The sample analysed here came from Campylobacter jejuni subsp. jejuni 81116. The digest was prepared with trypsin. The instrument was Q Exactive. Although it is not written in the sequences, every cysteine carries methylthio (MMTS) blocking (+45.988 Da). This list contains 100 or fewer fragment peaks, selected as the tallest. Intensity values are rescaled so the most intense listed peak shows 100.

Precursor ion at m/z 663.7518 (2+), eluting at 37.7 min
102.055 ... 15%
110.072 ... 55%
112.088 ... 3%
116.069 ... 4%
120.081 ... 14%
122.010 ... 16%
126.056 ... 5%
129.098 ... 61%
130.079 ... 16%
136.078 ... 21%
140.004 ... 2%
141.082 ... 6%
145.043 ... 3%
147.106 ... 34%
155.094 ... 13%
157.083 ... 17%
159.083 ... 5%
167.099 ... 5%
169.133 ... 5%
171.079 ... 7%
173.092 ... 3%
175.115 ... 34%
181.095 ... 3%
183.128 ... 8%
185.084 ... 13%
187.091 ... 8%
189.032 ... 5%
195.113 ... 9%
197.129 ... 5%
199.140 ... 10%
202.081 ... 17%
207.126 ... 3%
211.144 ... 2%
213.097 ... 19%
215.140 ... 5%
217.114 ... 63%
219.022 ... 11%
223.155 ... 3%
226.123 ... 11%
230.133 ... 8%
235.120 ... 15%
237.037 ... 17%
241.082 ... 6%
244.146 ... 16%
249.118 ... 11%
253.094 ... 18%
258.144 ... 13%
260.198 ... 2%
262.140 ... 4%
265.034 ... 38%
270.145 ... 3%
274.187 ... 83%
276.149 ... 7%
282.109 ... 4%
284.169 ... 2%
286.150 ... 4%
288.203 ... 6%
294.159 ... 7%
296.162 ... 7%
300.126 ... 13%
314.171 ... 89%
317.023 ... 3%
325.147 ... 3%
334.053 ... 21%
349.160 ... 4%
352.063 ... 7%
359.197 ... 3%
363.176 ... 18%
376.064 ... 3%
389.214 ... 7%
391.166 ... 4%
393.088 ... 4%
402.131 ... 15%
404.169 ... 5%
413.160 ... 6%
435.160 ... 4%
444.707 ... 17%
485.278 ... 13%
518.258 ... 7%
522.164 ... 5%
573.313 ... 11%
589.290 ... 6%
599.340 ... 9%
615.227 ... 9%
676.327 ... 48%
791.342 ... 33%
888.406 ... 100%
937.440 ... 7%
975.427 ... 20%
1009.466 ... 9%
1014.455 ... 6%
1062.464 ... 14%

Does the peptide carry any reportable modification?
None.

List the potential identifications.
CDSSPDSAEDVR (prob. 99%)

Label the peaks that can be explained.
y2 +VR = 274.187; y3 +D = 389.214; y4 +E = 518.258; y5 +A = 589.290; y6 +S = 676.327; y8 +PD = 888.406; y8^2 = 444.707; y10 +SS = 1062.464; b2 +CD = 265.034; b3 +S = 352.063; b3-H2O = 334.053; a1 = 122.010; a2 = 237.037; int(PDSAED) = 615.227; E immonium = 102.055; R-NH3 immonium = 112.088

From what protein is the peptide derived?
Alpha-2-HS-glycoprotein (AHSG, P12763, Bos taurus), residues 132 to 143.